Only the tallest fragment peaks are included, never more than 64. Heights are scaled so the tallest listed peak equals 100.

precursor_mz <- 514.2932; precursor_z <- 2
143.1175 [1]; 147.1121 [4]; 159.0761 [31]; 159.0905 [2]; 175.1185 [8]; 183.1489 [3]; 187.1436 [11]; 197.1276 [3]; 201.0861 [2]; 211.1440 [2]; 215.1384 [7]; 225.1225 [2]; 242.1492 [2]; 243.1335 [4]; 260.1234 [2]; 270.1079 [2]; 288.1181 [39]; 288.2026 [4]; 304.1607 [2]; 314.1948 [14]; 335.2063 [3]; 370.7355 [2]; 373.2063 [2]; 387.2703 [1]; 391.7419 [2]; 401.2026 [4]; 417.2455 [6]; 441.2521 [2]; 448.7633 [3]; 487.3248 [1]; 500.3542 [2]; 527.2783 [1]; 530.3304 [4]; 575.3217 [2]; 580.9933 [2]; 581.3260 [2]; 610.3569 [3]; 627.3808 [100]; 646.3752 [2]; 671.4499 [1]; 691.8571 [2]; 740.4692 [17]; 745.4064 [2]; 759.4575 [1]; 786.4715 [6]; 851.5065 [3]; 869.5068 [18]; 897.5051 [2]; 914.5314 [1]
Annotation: 175.1185 y1 +R, 304.1607 y2 +E, 417.2455 y3 +L, 530.3304 y4 +I, 627.3808 y5 +P, 314.1948 y5^2, 740.4692 y6 +L, 370.7355 y6^2, 869.5068 y7 +E, 159.0761 b2 +SA, 288.1181 b3 +E, 401.2026 b4 +L, 610.3569 y5-NH3, 270.1079 b3-H2O, 260.1234 a3, 373.2063 a4, 183.1489 int LP-CO, 201.0861 int AE, 211.1440 int LP, 215.1384 int EL-CO, 225.1225 int EL-H2O, 243.1335 int EL
Sequence: SAELPILER (confidence 99%)
Monoisotopic mass: 1026.5710 Da
Matched intensity: 80%
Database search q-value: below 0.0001
Source protein: Threonine--tRNA ligase, mitochondrial (Tars2, Q3UQ84)
Observed mass: 1026.572 Da
Order not shown by the fragments: S1-A2

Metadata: Sampled organism(s): Mus musculus. The sample: strain: Pkd1 flox/flox; Pax8rtTA; TetOCre; material: primary kidney cell culture; extract: anti-Anks3 immunoprecipitate, 75 kDa gel band. Digestion was done with trypsin. Instrument = Q Exactive Plus.